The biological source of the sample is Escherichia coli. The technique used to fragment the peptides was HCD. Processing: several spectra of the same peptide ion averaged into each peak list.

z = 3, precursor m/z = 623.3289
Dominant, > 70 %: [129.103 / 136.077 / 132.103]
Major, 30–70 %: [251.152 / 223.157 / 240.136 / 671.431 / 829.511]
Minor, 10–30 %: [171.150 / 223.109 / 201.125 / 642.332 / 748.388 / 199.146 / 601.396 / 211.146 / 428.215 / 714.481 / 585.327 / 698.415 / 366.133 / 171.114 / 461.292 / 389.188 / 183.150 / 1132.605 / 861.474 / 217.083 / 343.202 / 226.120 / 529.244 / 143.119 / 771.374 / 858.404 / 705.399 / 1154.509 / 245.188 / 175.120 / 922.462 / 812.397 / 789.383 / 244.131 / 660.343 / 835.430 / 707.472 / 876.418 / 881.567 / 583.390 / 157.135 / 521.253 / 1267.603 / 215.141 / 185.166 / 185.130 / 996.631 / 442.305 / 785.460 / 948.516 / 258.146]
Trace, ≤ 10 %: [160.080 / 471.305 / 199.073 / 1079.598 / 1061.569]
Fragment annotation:
132.103 y1
136.077 imm Y
240.136 b2-18
245.188 y2
258.146 b2
366.133 internal-SYD
389.188 b3
529.244 b5-18
583.390 y5-18
601.396 y5
642.332 b6-18
660.343 b6
714.481 y6
771.374 b7-18
789.383 b7
812.397 b14^2
829.511 y7
858.404 b8-18
876.418 b8
1079.598 y9
1154.509 b10
1267.603 b11
What it could be:
1. EKMTGLESYDIKIDLI [high, 99%]
Chemical formula: C83H138N18O28S | Calculated monoisotopic mass: 1866.9649 Da | Intensity explained: 38% | Cleavages seen: 10 of 15 | Stretches of unproven order: E1-K2, T4-L6, K12-D14